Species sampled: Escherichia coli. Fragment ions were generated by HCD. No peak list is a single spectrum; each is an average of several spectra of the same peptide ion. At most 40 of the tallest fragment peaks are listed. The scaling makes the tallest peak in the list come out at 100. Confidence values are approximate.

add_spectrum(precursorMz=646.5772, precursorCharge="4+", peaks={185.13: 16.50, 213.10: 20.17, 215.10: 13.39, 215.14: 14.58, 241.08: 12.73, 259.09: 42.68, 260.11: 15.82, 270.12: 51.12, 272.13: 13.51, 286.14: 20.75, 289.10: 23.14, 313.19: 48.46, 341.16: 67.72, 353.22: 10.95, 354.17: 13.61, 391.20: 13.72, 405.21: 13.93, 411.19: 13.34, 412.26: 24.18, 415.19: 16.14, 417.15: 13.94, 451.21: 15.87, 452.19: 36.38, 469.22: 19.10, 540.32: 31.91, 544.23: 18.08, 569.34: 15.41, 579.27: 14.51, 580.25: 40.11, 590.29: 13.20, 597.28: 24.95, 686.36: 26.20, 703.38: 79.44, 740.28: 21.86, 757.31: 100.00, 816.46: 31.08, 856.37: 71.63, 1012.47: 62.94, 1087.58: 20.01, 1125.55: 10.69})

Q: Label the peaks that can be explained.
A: [(213.10, "y2 +GH"), (270.12, "y3 +G"), (341.16, "y4 +A"), (469.22, "y5 +Q"), (597.28, "y6 +Q"), (757.31, "y7 +C[Carbamidomethyl]"), (856.37, "y8 +V"), (1012.47, "y10 +GV"), (1125.55, "y11 +I"), (185.13, "b2 +IA"), (313.19, "b3 +Q"), (412.26, "b4 +V"), (540.32, "b5 +Q"), (703.38, "b6 +Y"), (816.46, "b7 +L"), (1087.58, "b10 +VDG"), (452.19, "y5-NH3"), (580.25, "y6-NH3"), (740.28, "y7-NH3"), (686.36, "b6-NH3"), (215.10, "int. VD"), (241.08, "int. EE-H2O"), (259.09, "int. EE"), (260.11, "int. VC[Carbamidomethyl]"), (272.13, "int. VDG"), (286.14, "int. DGL"), (289.10, "int. C[Carbamidomethyl]Q"), (391.20, "int. VQY"), (405.21, "int. QYL"), (415.19, "int. DGLE"), (417.15, "int. C[Carbamidomethyl]QQ")]

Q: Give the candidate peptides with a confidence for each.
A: IAQVQYLVDGLEEIGVVC[Carbamidomethyl]QQAGGH
Probability correct: 0.99
Alternative assignments: none close

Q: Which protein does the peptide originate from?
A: Tryptophanase (tnaA, P0A853), residues 335 to 358.

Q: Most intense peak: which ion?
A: You are looking at y7 at m/z 757.31, which corresponds to the last 7 residues (CQQAGGH), charge 1+.

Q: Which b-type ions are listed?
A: b2, b3, b4, b5, b6, b7 and b10.

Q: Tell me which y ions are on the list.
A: y2, y3, y4, y5, y6, y7, y8, y10 and y11.